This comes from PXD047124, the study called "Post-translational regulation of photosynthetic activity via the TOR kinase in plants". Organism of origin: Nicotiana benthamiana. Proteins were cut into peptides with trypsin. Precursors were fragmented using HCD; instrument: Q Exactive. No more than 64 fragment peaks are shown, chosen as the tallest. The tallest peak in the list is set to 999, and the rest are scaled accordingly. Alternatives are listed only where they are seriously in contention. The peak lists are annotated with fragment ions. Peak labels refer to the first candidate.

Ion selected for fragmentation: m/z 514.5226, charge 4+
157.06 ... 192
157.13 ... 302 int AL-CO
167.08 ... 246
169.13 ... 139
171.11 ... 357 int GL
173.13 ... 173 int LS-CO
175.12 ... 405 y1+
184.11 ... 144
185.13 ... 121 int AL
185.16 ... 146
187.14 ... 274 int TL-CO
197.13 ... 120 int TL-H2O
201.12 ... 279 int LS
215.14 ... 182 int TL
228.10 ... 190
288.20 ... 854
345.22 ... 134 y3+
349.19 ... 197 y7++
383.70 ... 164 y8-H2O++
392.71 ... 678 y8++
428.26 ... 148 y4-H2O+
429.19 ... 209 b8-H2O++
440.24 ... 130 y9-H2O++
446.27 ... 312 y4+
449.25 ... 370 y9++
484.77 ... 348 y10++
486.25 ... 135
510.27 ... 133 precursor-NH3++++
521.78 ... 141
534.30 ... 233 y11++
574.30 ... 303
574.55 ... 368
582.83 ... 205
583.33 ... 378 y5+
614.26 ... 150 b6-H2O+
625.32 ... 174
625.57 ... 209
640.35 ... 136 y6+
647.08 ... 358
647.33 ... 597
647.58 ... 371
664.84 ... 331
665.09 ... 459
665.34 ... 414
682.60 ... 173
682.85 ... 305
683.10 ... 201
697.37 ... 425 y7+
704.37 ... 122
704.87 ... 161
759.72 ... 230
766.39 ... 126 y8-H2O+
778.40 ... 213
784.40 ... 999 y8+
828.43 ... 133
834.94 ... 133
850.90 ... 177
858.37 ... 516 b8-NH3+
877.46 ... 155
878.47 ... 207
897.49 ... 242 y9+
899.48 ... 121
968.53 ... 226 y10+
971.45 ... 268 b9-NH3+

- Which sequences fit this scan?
  QMGLSDKDIVALSGGHTLGR
Estimated probability: 0.99

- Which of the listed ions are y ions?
  y1, y3, y4, y5, y6, y7, y8, y9, y10 and y11.

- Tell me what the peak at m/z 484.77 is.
  The peak at m/z 484.77 is y10++: the last 10 residues (ALSGGHTLGR), charge 2+.

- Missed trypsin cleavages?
  Total missed: 1 (after K7).